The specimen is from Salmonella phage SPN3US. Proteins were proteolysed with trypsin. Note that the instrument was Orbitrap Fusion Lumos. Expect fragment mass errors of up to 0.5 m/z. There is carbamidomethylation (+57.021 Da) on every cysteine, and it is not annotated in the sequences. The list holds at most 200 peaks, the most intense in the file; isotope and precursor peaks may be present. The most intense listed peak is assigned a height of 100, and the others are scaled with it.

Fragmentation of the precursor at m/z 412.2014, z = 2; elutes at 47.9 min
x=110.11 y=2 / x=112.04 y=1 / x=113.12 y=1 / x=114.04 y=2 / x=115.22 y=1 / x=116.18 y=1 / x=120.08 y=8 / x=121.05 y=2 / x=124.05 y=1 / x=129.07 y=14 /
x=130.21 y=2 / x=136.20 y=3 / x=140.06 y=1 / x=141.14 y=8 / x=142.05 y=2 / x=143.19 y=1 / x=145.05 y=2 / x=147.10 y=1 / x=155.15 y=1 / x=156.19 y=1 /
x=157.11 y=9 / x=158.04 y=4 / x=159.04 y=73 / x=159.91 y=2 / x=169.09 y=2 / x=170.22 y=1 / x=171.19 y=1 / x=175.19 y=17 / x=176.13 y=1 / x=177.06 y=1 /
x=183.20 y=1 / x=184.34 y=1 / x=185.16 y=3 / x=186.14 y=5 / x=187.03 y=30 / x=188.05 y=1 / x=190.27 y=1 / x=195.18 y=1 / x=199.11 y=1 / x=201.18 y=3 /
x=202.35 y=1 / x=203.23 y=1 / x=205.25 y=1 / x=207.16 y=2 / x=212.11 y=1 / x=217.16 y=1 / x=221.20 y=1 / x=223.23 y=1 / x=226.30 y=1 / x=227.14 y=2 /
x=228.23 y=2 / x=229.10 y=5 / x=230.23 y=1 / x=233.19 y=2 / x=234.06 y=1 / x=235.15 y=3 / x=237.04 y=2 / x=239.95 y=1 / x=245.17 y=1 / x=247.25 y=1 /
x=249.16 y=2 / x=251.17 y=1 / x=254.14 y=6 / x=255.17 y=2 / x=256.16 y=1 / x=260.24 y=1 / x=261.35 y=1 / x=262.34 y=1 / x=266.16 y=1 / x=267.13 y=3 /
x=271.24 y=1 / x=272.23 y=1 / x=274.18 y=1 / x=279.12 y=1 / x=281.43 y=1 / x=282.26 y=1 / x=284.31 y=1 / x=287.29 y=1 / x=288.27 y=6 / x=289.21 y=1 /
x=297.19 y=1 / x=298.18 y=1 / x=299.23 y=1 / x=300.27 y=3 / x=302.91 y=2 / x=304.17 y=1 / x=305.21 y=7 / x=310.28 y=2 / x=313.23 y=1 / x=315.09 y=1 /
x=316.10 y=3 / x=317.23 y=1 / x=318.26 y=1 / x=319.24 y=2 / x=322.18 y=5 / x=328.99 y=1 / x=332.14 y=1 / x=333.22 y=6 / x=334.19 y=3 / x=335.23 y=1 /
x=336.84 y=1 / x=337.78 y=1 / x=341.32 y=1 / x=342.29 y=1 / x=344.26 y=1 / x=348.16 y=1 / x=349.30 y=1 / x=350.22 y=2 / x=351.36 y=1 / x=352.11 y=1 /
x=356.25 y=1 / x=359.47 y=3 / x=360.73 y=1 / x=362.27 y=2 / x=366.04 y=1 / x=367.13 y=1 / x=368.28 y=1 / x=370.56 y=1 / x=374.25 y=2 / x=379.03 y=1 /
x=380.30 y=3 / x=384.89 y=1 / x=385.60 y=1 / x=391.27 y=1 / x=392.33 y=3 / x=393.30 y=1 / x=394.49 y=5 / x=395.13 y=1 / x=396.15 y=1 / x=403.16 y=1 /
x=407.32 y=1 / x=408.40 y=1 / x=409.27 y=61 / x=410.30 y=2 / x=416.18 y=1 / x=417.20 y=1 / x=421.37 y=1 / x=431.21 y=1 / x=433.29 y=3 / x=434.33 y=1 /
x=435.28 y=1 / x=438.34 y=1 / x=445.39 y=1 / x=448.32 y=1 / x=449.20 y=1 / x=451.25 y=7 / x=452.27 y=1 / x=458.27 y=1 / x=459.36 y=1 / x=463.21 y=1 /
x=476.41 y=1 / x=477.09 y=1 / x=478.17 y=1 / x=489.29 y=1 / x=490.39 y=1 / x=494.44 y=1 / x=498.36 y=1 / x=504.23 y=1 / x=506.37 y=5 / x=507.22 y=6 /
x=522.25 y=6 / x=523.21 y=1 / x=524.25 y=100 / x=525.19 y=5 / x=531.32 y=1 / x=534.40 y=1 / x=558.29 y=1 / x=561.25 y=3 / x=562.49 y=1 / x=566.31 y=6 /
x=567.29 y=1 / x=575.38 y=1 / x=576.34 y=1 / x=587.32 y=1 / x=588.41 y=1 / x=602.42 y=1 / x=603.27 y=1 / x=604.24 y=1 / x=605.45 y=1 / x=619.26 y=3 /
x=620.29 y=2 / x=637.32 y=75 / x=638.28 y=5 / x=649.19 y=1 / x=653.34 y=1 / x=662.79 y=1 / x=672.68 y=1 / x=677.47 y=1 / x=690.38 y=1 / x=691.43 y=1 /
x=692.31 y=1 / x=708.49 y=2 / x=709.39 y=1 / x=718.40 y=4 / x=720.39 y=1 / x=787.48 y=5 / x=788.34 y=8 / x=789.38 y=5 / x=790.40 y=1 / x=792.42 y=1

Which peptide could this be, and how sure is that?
{"DALDSFR": "99%"}

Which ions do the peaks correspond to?
120.08: Imm-F
157.11: y1-18
159.04: a2
175.19: y1
187.03: b2
300.27: b3
305.21: y2-17
322.18: y2
409.27: y3
410.30: y3 isotope
507.22: y4-17
524.25: y4
525.19: y4 isotope
619.26: y5-18
637.32: y5
638.28: y5 isotope

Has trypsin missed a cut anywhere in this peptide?
No missed sites.